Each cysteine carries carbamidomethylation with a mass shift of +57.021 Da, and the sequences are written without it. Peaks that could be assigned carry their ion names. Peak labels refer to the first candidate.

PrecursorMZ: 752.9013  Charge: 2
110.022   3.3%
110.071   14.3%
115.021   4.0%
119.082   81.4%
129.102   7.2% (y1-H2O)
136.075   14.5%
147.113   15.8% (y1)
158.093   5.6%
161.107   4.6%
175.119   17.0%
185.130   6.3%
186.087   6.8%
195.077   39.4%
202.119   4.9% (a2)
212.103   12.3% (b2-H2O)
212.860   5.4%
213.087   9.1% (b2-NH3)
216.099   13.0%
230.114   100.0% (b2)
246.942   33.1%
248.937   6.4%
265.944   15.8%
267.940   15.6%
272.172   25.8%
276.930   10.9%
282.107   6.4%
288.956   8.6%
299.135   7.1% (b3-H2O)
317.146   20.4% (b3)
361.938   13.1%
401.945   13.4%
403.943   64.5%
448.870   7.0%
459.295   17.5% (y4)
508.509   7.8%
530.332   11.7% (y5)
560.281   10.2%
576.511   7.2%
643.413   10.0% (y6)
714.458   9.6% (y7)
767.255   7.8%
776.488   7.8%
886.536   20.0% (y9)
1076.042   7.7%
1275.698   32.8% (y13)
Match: TQSSSQTAALAAQLK, probability 0.99
PTMs: none
Monoisotopic mass: 1503.7893 Da
Precursor mass error: -0.8 ppm
Matched intensity: 36%
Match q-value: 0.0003
Precursor neutral mass: 1503.788 Da
Residues whose order the peaks leave open: T1-Q2, S4-Q6, T7-A8, A12-L14

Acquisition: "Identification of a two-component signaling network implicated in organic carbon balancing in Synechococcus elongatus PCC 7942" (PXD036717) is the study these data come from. Origin (species): Synechococcus elongatus PCC 7942 = FACHB-805. Sample conditions: strain: PCC 7942; material: cells; genotype: sucrose export strain (CscB-SPS); extract: streptavidin-enriched biotinylated proteins; comparison: RpaA-APEX2 bait versus parent strain without fusion. Proteolysis was carried out with trypsin. Analysis was carried out on Q Exactive. Where isotope peaks gave a fragment's charge, it was converted to its singly charged m/z.